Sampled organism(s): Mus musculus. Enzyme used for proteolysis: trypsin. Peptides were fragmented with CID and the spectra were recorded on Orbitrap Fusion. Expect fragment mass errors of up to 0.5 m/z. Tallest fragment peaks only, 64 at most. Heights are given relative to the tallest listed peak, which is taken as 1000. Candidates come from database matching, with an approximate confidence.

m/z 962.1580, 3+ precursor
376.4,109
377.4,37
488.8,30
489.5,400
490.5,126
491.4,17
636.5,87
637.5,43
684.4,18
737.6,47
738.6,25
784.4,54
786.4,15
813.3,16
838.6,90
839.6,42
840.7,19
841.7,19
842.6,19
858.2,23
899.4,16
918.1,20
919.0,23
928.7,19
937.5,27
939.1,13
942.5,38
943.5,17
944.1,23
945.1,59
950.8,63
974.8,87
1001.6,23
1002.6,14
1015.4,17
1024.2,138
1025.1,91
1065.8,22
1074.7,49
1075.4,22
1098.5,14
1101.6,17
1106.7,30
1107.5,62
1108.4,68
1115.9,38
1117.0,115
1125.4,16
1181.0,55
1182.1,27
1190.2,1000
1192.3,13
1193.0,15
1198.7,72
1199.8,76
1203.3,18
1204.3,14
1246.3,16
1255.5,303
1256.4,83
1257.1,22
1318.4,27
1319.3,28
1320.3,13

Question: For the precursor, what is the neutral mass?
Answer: Mass (neutral) 2883.452 Da, computed as (m/z − 1.00728) × 3.

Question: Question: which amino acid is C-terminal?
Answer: Lysine [K].

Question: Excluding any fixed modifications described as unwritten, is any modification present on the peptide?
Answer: Yes, the peptide is modified: a TMT 6/10/11-plex tag on K22.

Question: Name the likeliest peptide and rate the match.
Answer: NFDPPIEEFNDPYQQLVTTFIK(+229.16)
Assignment confidence: 99%

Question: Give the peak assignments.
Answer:
y1+: 376.4
y2+: 489.5
y3+: 636.5
y4+: 737.6
y5+: 838.6
y6+: 937.5
b8+: 942.5
b15++: 918.1
b16++: 974.8
b17++: 1024.2
b18++: 1074.7
b20++: 1198.7
b21++: 1255.5
y1+ isotope: 377.4
y2+ isotope: 490.5
y3+ isotope: 637.5
y4+ isotope: 738.6
y5+ isotope: 839.6
b8+ isotope: 943.5